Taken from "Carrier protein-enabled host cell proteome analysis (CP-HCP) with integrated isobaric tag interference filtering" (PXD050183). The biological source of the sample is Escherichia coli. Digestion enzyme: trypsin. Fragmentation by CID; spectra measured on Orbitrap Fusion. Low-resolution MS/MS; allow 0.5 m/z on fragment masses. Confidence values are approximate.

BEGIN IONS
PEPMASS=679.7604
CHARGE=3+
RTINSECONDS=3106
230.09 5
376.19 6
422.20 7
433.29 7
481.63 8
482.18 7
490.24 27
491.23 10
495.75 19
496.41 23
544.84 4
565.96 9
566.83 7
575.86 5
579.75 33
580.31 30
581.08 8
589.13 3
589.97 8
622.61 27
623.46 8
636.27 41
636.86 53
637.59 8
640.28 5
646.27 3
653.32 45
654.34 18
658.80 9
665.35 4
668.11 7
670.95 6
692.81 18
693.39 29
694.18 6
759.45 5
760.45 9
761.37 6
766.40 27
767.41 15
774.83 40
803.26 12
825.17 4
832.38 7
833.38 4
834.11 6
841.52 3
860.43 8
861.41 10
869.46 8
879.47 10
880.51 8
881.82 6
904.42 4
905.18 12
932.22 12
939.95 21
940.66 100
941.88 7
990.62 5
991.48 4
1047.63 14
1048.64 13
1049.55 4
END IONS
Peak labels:
376.19 → y1 +K(tmt)
433.29 → y2 +G
490.24 → y3 +G
653.32 → y4 +Y
766.40 → y5 +I
879.47 → y6 +I
1047.63 → y8 +PA
869.46 → y12++
422.20 → b4++
990.62 → b5 +F
495.75 → b5++
579.75 → b7++ +PA
636.86 → b8++ +I
693.39 → b9++ +I
774.83 → b10++ +Y
803.26 → b11++ +G
491.23 → y3 M+1
654.34 → y4 M+1
767.41 → y5 M+1
Proposed sequence: (tmt)-AANK(tmt)FPAIIYGGK(tmt)
Reliability: firm
Mods: a TMT 6/10/11-plex tag on the N-terminus, a TMT 6/10/11-plex tag on K4 and a TMT 6/10/11-plex tag on K13; Formula: C88[13C]12H160N19[15N]3O22; Calculated monoisotopic mass: 2036.2391 Da; Mass error: +9.9 ppm; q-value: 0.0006; Protein match: Large ribosomal subunit protein bL25 (rplY, Q8XE69); Protein positions: 22-34; Taxon: Escherichia coli; Observed mass: 2036.259 Da; Residues whose order the peaks leave open: A2-K4, P6-A7